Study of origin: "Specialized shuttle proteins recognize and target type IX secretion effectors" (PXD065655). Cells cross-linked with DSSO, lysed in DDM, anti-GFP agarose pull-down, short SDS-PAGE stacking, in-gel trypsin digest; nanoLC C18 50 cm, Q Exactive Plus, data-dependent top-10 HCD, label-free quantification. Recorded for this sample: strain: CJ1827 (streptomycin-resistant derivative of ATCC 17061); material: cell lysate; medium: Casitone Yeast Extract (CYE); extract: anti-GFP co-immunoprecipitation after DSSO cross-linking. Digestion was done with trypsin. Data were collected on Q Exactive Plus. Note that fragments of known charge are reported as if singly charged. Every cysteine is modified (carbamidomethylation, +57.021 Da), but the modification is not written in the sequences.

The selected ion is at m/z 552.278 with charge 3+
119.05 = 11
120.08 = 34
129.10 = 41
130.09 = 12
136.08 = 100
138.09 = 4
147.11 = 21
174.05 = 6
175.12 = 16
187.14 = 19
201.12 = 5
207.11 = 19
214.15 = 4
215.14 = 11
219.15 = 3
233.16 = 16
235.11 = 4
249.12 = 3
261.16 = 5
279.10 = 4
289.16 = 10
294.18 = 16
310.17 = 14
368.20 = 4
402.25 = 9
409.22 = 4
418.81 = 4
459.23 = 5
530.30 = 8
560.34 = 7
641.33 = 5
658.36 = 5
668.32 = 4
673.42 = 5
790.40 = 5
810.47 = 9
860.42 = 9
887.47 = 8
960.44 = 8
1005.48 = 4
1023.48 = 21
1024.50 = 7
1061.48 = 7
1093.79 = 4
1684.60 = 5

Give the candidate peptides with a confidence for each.
#1 FLGNTVYSDQQLNR 99%

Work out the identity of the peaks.
y1 = 175.12 | y2 = 289.16 | y3 = 402.25 | y4 = 530.30 | y5 = 658.36 | y7 = 860.42 | y8 = 1023.48 | b2 = 261.16 | y5-NH3 = 641.33 | y8-H2O = 1005.48 | a2 = 233.16 | TV internal = 201.12 | imm(F) = 120.08 | imm(Y) = 136.08

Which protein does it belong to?
Outer membrane protein assembly factor BamA (BKM63_09440, A0A1J7BTF1), residues 316 to 329; it is shared, with other genes numbering 1.

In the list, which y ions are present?
y1, y2, y3, y4, y5, y7 and y8.